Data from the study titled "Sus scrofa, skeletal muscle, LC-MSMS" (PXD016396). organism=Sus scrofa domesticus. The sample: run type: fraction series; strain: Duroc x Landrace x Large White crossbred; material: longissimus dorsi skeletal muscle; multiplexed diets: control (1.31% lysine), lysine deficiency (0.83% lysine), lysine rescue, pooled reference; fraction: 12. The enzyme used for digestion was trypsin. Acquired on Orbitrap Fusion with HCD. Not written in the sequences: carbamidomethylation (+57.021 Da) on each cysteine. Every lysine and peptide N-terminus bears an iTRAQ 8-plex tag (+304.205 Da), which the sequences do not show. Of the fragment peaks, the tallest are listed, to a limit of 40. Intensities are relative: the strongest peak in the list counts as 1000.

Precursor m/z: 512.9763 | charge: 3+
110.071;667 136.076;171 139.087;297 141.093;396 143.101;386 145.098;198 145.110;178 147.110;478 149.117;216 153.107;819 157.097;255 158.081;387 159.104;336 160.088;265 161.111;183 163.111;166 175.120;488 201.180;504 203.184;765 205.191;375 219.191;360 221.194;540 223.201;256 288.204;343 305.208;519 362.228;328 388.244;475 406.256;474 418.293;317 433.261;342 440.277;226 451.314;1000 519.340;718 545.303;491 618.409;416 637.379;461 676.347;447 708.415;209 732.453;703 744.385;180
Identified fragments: 406.256 -> b1, 451.314 -> y1, 519.340 -> b2, 618.409 -> b3, 637.379 -> y3, 708.415 -> y4, 732.453 -> b4
Candidates:
#1 TLVNPAGEK (confidence 99%)
Calculated mass: 1535.9133 Da; Error: -4.0 ppm; Explained intensity: 24%; Bond coverage: 7 of 8; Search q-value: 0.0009; Precursor neutral mass: 1535.907 Da; Peptide ends: one end was not made by the enzyme; Stretches of unproven order: G7-E8